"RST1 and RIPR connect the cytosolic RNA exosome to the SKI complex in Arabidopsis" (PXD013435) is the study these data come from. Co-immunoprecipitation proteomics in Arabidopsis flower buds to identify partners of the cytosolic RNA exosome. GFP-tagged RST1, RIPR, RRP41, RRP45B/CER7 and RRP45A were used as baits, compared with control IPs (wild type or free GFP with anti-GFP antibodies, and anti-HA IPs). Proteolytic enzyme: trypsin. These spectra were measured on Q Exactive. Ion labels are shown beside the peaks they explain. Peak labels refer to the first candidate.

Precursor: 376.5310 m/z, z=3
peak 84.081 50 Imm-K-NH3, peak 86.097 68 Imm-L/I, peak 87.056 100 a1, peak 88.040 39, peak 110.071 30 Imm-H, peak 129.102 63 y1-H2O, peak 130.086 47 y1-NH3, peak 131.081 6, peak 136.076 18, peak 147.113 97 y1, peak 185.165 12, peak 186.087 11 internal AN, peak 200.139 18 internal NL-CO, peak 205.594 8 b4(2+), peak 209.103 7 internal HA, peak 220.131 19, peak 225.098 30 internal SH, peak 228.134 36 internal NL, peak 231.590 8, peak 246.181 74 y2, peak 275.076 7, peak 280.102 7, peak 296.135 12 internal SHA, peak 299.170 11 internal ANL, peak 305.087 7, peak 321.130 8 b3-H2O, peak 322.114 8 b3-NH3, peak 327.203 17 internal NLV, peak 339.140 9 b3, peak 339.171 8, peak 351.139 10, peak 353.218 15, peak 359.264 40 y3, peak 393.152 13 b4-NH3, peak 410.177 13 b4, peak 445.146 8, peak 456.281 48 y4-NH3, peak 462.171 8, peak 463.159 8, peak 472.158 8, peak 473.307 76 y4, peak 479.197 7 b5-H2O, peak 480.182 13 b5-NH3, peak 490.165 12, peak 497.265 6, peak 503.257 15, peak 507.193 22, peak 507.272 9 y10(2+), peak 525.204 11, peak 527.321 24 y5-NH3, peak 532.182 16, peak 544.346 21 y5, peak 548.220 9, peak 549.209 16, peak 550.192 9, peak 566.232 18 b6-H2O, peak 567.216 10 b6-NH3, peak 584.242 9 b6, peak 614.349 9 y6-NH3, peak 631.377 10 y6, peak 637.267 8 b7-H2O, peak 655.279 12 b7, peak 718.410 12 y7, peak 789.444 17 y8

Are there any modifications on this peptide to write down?
None to report.

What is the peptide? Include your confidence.
NSHASSANLVK (99%)

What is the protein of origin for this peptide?
ABC transporter G family member 26 (ABCG26, Q9LK50), residues 76 to 86; number of other genes with the same peptide: 2.